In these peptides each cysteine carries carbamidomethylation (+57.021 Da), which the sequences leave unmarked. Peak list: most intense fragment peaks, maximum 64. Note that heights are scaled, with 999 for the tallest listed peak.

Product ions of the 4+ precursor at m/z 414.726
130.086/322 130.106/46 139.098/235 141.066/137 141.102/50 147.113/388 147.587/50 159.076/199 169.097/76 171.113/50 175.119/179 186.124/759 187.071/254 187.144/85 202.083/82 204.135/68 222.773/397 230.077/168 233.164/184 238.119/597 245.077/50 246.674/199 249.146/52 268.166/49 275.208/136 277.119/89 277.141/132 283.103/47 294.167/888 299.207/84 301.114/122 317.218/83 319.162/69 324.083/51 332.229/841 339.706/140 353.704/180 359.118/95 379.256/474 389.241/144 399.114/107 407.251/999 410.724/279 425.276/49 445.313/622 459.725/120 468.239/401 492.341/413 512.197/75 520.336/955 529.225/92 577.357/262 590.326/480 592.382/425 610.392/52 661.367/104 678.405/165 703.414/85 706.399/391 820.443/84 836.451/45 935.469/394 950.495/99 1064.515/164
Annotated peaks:
147.113: y1 +K
275.208: y2 +K
332.229: y3 +G
445.313: y4 +I
592.382: y5 +F
836.451: y7 +DE
950.495: y8 +N
294.167: b2 +RH
147.587: b2(2+)
407.251: b3 +I
520.336: b4 +I
577.357: b5 +G
706.399: b6 +E
353.704: b6(2+)
820.443: b7 +N
410.724: b7(2+)
935.469: b8 +D
468.239: b8(2+)
1064.515: b9 +E
130.086: y1-NH3
703.414: y6-H2O
277.141: b2-NH3
389.241: b3-H2O
459.725: b8-NH3(2+)
379.256: a3
492.341: a4
678.405: a6
159.076: GE-CO internal
171.113: IG internal
186.124: GK internal
187.071: GE internal
202.083: ND-CO internal
230.077: ND internal
245.077: DE internal
277.119: EF internal
283.103: GEN-H2O internal
299.207: IGK internal
301.114: GEN internal
359.118: END internal
Matches:
- RHIIGENDEFIGKK [99%]
Modifications: none; Elemental formula: C73H118N22O22; Explained intensity: 76%; Bond coverage: 12 of 13; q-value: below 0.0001

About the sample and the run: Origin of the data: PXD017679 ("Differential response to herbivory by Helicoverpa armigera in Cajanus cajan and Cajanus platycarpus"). Sample from Cajanus cajan. Proteins were digested with trypsin. Spectrometer: Q Exactive HF.